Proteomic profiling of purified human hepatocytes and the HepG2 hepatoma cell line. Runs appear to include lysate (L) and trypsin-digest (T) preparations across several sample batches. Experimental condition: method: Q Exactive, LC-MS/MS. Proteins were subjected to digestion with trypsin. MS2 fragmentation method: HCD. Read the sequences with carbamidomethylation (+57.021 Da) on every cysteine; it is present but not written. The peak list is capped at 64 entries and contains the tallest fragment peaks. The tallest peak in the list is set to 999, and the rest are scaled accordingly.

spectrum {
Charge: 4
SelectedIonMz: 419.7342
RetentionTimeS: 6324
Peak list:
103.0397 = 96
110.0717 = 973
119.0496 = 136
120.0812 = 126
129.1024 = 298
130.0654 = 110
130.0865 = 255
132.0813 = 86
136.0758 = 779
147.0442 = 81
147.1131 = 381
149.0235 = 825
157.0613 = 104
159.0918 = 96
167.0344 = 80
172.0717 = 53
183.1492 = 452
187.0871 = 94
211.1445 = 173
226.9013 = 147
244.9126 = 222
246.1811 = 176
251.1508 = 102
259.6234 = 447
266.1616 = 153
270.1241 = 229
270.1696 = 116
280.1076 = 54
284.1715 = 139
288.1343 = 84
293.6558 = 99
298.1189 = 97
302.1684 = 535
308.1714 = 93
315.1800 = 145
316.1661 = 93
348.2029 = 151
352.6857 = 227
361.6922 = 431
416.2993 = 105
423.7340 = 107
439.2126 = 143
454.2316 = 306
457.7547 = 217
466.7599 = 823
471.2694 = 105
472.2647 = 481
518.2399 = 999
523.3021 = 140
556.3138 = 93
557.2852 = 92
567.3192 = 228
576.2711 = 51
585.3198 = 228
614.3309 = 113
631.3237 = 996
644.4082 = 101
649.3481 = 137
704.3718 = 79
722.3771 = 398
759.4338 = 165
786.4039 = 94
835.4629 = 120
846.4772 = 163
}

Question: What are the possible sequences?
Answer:
* VRM(ox)DLLPLHMGLHK, 0.99

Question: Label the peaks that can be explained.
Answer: 110.0717 [immonium H]; 129.1024 [y1-H2O]; 130.0865 [y1-NH3]; 147.1131 [y1]; 183.1492 [internal LP-CO]; 211.1445 [internal LP]; 251.1508 [internal LH]; 259.6234 [b4^2]; 266.1616 [y2-H2O]; 284.1715 [y2]; 308.1714 [internal GLH]; 316.1661 [b5^2]; 348.2029 [internal PLH]; 361.6922 [y6^2]; 439.2126 [internal LHMG]; 466.7599 [y8^2]; 518.2399 [b4]; 523.3021 [y9^2]; 585.3198 [y5]; 631.3237 [b5]; 649.3481 [internal PLHMGL]; 722.3771 [y6]; 835.4629 [y7]

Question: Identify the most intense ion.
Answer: For m/z 518.2399, the assignment is b4: the first 4 residues (VRMD), charge 1+.

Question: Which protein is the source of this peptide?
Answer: Protein-glutamine gamma-glutamyltransferase 2 (TGM2, P21980), residues 650 to 663.

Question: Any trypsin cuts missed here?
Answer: Yes, 1; the enzyme did not cut after R2.

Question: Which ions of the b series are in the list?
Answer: b4 and b5.